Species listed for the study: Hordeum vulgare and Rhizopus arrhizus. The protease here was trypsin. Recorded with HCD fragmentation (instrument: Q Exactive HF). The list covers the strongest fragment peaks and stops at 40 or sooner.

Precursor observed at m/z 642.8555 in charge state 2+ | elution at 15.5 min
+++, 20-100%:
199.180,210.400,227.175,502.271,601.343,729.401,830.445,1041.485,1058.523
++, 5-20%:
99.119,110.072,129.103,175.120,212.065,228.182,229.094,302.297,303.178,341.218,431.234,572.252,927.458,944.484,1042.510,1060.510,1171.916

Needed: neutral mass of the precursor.
1283.696 Da, the result of (m/z minus 1.00728) times 2.

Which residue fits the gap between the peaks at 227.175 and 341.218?
The step is 114.043; asparagine (N) has residue mass 114.043 and matches it.

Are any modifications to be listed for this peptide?
No, none.

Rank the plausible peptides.
LINNTQVAQQR
Estimated probability: 99%

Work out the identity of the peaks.
ion	m/z
y1	175.120
a2	199.180
b2	227.175
int. NN	229.094
y2	303.178
b3	341.218
y3	431.234
y4	502.271
y5	601.343
y6	729.401
y7	830.445
y8-NH3	927.458
y8	944.484
y9	1058.523

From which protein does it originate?
fumarate reductase (NADH) (G6F51_004495, A0A9P6YFH1, Rhizopus oryzae), residues 473 to 483 (shared; other genes: 1).

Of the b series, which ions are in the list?
b2 and b3.

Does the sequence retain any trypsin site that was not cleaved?
No missed sites.

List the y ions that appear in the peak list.
y1, y2, y3, y4, y5, y6, y7, y8 and y9.